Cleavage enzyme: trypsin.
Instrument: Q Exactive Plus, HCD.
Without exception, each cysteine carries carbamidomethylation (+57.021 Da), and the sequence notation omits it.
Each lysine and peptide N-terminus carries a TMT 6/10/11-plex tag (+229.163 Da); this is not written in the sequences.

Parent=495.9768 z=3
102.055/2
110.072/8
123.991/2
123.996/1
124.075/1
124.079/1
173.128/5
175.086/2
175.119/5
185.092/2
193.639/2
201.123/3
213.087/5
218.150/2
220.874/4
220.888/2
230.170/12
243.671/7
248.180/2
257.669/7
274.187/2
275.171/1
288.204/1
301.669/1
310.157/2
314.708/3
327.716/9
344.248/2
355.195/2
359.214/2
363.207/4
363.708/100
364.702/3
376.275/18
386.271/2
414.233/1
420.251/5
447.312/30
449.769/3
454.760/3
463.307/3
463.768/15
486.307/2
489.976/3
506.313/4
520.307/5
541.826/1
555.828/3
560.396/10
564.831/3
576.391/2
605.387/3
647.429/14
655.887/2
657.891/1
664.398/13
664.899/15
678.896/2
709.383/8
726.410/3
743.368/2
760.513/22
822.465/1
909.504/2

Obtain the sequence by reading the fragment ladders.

The precursor's neutral mass is 1484.909 Da, given m/z 495.9768 and charge 3+.

The y ions, taken from the C-terminus, build up from water plus a proton (19.018):
y1 376.275: +357.257 = K(+229.16)
y2 447.312: +71.037 = A
y3 560.396: +113.084 = L/I
y4 647.429: +87.033 = S
y5 760.513: +113.084 = L/I
Last y ion to whole peptide (MH+): 725.40 = residues left unassigned

For the b series, read from the N-terminus and start from a proton (1.007):
b1 386.271: +385.264 = R with the terminal +229.16
b? 726.410: +340.139 = residues left unassigned

What the steps support is R(340.139 Da)LSLAK; they leave the rest open. Any L could be I.

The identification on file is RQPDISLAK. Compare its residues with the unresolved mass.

Gap 340.139 -> QPD (340.138)
The whole peptide comes to 1484.908 Da, against 1484.909 measured.

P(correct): 99%
Explained peaks: 363.708 (b4(2+)), 447.312 (y2), 760.513 (y5), 376.275 (y1), 463.768 (b6(2+)), 647.429 (y4), 230.170 (whole tag), 560.396 (y3), 709.383 (b4-NH3), 257.669 (b2(2+)), 420.251 (b5(2+)), 173.128 (internal-IS-CO), 520.307 (b7(2+)), 213.087 (internal-PD), 454.760 (b6-H2O(2+)), 555.828 (b8(2+)), 726.410 (b4), 489.976 (prec-H2O(3+)), 201.123 (internal-IS), 386.271 (b1), 355.195 (b4-NH3(2+)), 193.639 (b1(2+)), 185.092 (internal-PD-CO), 909.504 (b6-NH3), 822.465 (b5-NH3), 541.826 (y8-H2O(2+))